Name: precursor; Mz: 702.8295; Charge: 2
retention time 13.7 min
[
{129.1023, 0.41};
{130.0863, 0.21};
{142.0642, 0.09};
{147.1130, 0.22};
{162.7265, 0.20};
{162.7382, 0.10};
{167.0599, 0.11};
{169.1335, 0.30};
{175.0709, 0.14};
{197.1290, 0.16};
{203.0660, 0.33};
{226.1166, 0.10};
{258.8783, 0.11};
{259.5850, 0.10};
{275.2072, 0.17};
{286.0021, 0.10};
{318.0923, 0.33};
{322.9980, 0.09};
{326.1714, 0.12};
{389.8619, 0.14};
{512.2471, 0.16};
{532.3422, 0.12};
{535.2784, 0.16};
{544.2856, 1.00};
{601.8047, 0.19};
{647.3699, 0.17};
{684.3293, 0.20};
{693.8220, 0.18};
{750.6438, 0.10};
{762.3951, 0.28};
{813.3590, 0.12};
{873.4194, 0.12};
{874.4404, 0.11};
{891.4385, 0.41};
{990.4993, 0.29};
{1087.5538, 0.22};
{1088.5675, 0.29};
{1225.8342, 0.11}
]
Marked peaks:
147.11 y1
275.21 y2
532.34 y4
647.37 y5
762.40 y6
891.44 y7
990.50 y8
1087.55 y9
544.29 y9 2+
601.80 y10 2+
203.07 b2
318.09 b3
129.10 y1-H2O
130.09 y1-NH3
873.42 y7-H2O
535.28 y9-H2O 2+
175.07 a2
693.82 precursor-H2O 2+
169.13 int. PV-CO
197.13 int. PV
326.17 int. PVE
Top candidate: SDDPVEDDKEKK
How sure: confident, 99%
Runners-up: none found
PTMs: none; Elemental formula: C57H93N15O26; Theoretical neutral mass: 1403.6416 Da; Precursor mass error: +2.0 ppm; Explained intensity: 71%; Precursor neutral mass: 1403.644 Da; Order taken from the database: S1-D2, K9-E10

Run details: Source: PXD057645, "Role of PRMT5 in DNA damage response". Organism: Homo sapiens. Proteins were proteolysed with trypsin. The spectra come from Orbitrap Exploris 240, and fragmentation was by HCD.